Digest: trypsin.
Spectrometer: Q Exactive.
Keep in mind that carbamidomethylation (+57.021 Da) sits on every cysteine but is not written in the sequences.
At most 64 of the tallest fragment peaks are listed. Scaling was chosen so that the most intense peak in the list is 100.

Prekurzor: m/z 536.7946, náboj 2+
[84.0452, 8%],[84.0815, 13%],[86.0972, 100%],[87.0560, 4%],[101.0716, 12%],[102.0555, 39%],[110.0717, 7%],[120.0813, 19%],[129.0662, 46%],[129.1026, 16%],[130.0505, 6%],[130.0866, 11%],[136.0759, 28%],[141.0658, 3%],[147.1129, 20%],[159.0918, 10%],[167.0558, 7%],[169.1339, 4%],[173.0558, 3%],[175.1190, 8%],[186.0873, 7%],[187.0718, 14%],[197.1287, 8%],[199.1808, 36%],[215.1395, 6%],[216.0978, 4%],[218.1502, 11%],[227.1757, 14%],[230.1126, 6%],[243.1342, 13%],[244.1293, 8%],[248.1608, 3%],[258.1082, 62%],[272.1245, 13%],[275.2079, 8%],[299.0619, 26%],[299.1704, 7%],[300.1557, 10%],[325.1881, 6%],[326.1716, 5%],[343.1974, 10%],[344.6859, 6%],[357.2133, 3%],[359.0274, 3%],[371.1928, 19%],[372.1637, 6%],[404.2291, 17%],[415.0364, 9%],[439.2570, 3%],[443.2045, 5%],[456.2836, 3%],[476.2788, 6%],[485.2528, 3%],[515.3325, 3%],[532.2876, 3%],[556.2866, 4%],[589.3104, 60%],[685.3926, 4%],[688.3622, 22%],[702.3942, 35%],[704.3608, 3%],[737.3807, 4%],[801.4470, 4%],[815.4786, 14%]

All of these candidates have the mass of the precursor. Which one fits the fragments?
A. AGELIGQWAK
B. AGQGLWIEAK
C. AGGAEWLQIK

Candidate A. Matches (b and y ions) = 10 for A, 3 for B and 3 for C.

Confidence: near certain
Peak annotations:
147.1129	y1
218.1502	y2
404.2291	y3
532.2876	y4
589.3104	y5
702.3942	y6
815.4786	y7
129.0662	b2
258.1082	b3
371.1928	b4
129.1026	y1-H2O
130.0866	y1-NH3
101.0716	a2
230.1126	a3
343.1974	a4
186.0873	internal GQ
187.0718	internal GE
199.1808	internal LI-CO
215.1395	internal EL-CO
227.1757	internal LI
243.1342	internal EL
299.1704	internal IGQ
300.1557	internal GEL
443.2045	internal GQWA
485.2528	internal IGQW
84.0452	E-H2O immonium
84.0815	K-NH3 immonium
86.0972	L/I immonium
102.0555	E immonium
159.0918	W immonium